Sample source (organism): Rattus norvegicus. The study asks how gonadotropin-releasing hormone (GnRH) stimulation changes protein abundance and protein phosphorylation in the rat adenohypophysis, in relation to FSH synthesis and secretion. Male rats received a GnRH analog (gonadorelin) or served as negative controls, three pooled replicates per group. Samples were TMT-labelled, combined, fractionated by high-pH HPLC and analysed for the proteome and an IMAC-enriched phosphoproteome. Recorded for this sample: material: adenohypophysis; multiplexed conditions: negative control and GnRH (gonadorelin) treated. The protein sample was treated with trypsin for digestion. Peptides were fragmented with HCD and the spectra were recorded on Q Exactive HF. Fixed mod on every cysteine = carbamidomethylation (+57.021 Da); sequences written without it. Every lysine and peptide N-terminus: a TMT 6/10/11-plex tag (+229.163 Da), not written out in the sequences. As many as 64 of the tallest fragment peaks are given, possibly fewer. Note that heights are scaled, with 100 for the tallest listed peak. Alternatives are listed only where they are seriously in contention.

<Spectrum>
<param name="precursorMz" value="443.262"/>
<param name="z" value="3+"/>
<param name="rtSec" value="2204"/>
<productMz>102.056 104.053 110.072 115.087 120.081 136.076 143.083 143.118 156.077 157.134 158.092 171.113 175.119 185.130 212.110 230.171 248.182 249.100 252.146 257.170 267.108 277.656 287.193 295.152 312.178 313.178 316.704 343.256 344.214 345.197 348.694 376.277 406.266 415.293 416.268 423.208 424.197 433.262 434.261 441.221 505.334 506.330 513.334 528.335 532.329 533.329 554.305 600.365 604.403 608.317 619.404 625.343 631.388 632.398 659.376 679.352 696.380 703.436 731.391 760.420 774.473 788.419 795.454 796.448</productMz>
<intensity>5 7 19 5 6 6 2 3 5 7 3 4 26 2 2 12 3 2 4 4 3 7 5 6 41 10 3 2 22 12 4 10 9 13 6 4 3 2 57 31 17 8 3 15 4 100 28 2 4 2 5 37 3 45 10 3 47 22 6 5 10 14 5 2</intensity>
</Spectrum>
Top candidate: GFVVAAIEHR, 0.99
Monoisotopic mass: 1326.7611 Da
Share of listed intensity explained: 77%
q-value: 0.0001
Source protein: Platelet-activating factor acetylhydrolase 2, cytoplasmic (Pafah2, P83006)
Residues: 127-136
Labelled peaks: b3 at 533.329 | b2 at 434.261 | y6 at 696.380 | b4 at 632.398 | y2 at 312.178 | y5 at 625.343 | y3 at 441.221 | y4 at 554.305 | y1 at 175.119 | b5 at 703.436 | imm H at 110.072 | a3 at 505.334 | intact tag at 230.171 | b6 at 774.473 | y5^2 at 313.178 | a2 at 406.266 | int AI-CO at 157.134 | y4^2 at 277.656 | y2-NH3 at 295.152 | imm F at 120.081 | b1 at 287.193 | y7 at 795.454 | int AA-CO at 115.087 | imm E at 102.056 | y3-H2O at 423.208 | a4 at 604.403 | int VA at 171.113 | y6^2 at 348.694 | int VA-CO at 143.118 | int EH at 267.108 | y3-NH3 at 424.197 | y1-NH3 at 158.092 | y6-NH3 at 679.352 | int AA at 143.083 | int AI at 185.130 | y5-NH3 at 608.317 | int EH-H2O at 249.100 | y3-H2O^2 at 212.110